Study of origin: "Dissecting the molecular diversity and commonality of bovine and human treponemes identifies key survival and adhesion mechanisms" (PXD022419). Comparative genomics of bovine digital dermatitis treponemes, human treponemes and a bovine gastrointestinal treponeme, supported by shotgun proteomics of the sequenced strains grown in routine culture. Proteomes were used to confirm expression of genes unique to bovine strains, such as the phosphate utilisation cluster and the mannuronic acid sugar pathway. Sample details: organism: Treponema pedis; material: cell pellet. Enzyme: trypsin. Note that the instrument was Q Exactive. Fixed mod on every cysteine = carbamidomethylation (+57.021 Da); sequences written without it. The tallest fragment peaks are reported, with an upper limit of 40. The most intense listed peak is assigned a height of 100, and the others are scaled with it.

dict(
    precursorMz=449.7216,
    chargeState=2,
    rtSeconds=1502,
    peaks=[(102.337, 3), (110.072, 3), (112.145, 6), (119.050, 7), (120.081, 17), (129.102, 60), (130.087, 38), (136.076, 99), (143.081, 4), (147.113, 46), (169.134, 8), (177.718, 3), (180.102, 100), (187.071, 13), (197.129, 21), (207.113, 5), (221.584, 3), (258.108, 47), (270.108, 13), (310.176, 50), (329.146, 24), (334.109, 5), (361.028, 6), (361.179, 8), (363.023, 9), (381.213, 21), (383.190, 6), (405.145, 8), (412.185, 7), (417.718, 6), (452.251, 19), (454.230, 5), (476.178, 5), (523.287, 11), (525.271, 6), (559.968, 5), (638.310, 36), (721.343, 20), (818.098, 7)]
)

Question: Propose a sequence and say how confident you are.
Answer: LM[+15.9949]DAAAYK 99%

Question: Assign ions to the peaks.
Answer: 129.102: y1-18, 130.087: y1-17, 136.076: imm. Y, 143.081: int(AA), 147.113: y1, 187.071: int(DA), 197.129: b2-64, 258.108: int(DAA), 310.176: y2, 329.146: int(DAAA), 334.109: int(M[+15.9949]DA), 381.213: y3, 383.190: b4-64, 405.145: int(M[+15.9949]DAA), 417.718: p-64^2+, 452.251: y4, 454.230: b5-64, 523.287: y5, 638.310: y6